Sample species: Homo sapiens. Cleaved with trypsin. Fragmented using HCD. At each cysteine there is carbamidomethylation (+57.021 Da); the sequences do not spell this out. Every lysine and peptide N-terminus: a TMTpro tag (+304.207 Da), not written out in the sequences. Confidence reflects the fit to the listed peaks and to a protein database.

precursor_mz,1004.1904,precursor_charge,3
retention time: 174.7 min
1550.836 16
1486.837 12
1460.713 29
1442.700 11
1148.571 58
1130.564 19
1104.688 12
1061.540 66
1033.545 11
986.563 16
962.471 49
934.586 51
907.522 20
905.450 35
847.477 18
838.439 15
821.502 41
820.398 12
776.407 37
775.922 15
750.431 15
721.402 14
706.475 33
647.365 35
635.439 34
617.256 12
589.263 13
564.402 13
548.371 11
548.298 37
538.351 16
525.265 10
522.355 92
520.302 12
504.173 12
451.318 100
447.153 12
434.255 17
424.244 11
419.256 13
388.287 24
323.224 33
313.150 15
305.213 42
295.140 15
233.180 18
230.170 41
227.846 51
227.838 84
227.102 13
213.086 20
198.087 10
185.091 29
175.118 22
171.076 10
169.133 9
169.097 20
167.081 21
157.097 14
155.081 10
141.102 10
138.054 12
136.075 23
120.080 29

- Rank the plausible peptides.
  NEVEEGVSPSQPSM(ox)DGILDAIAK 99%

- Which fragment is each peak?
  157.10 = GV internal, 167.08 = SP-H2O internal, 185.09 = SP internal, 295.14 = PSQ-H2O internal, 305.21 = whole tag, 313.15 = PSQ internal, 419.26 = b1, 447.15 = PSM(ox)D internal, 451.32 = y1, 504.17 = PSM(ox)DG internal, 520.30 = a2, 522.36 = y2, 548.30 = b2, 617.26 = PSM(ox)DGI internal, 635.44 = y3, 647.37 = b3, 706.48 = y4, 775.92 = y12++, 776.41 = b4, 821.50 = y5, 905.45 = b5, 934.59 = y6, 962.47 = b6, 1033.55 = a7, 1061.54 = b7, 1104.69 = y8, 1130.56 = b8-H2O, 1148.57 = b8, 1442.70 = b11-H2O, 1460.71 = b11, 1486.84 = y12-CH4SO, 1550.84 = y12